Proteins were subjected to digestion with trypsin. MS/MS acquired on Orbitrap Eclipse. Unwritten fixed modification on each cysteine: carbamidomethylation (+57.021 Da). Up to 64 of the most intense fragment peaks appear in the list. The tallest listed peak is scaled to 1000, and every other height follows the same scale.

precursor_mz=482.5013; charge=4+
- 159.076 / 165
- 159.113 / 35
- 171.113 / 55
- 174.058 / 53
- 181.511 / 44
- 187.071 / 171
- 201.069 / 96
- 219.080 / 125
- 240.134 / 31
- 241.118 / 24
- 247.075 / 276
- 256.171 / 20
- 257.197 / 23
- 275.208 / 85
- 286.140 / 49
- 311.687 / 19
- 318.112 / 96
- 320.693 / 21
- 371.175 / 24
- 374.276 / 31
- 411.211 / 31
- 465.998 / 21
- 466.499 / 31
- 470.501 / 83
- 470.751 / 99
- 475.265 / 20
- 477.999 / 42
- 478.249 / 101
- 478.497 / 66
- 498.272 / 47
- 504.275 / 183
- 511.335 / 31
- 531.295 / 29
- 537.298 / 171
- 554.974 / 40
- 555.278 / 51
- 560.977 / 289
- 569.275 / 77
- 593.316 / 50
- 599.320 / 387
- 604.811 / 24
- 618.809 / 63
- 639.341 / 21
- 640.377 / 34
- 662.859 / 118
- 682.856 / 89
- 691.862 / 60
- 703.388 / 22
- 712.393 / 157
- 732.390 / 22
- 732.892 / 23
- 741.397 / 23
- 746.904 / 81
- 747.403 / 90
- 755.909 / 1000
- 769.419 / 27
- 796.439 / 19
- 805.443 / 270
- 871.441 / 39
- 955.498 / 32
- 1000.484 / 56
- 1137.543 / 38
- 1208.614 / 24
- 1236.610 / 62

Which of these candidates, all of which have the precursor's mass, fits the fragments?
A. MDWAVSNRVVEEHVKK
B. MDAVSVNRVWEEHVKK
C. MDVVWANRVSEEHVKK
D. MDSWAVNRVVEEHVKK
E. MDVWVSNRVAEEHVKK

B

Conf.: 0.99
Fragment annotation: 275.208 is y2; 374.276 is y3; 511.335 is y4; 256.171 is y4++; 640.377 is y5; 320.693 is y5++; 769.419 is y6; 955.498 is y7; 478.249 is y7++; 662.859 is y10++; 712.393 is y11++; 475.265 is y11+++; 755.909 is y12++; 504.275 is y12+++; 805.443 is y13++; 537.298 is y13+++; 560.977 is y14+++; 599.320 is y15+++; 247.075 is b2; 318.112 is b3; 257.197 is y2-H2O; 311.687 is y5-H2O++; 703.388 is y11-H2O++; 746.904 is y12-H2O++; 747.403 is y12-NH3++; 796.439 is y13-H2O++; 219.080 is a2; 477.999 is precursor-H2O++++; 159.076 is int DA-CO; 171.113 is int AV; 187.071 is int DA; 286.140 is int DAV